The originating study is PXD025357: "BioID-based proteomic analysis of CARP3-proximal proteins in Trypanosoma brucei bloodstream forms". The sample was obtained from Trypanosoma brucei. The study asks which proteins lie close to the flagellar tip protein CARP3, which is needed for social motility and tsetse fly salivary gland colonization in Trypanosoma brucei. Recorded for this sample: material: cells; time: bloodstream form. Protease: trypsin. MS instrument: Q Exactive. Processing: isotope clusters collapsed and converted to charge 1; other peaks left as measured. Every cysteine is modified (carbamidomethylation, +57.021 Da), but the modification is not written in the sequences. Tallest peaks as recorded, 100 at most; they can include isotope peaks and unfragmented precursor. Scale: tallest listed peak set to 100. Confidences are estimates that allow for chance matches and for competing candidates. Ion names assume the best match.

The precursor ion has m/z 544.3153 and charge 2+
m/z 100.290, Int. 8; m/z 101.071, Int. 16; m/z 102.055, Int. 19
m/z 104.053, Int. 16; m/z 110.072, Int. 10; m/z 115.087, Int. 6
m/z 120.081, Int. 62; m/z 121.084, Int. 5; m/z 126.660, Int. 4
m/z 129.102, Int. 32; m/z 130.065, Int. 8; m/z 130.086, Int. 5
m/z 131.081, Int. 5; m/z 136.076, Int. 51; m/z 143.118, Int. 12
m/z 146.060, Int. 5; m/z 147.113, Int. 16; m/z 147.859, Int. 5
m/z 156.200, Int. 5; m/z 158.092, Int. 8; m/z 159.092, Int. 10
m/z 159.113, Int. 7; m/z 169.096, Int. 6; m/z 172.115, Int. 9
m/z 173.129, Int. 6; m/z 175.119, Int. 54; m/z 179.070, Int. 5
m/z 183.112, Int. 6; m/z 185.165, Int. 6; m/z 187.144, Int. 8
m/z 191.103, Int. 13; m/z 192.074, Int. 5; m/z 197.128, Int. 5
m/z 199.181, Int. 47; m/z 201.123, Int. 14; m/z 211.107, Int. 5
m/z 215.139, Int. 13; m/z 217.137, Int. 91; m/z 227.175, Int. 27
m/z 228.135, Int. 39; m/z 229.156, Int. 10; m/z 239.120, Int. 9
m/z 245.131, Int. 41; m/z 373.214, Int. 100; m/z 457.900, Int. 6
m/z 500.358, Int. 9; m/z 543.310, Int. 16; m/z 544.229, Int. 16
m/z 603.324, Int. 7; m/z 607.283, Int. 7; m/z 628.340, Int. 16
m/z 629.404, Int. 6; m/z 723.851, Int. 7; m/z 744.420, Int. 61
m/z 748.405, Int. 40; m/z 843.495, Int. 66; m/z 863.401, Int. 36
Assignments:
- 102.055: immonium E
- 104.053: immonium M
- 158.092: y1-NH3
- 175.119: y1
- 217.137: a2
- 245.131: b2
- 500.358: y4
- 629.404: y5
- 744.420: y6
- 843.495: y7
Suggested sequence: MLVDELVLR (fairly high)
Elemental formula: C48H86N12O14S
Precursor error: +4.9 ppm
Matched intensity: 33%
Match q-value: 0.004
Source protein: Pantothenate kinase subunit, putative (Tb11.02.5190, Q384T6)
Location: 94-102
Measured neutral mass: 1086.616 Da
Order not fixed by the main ion series: M1-L2, L6-L8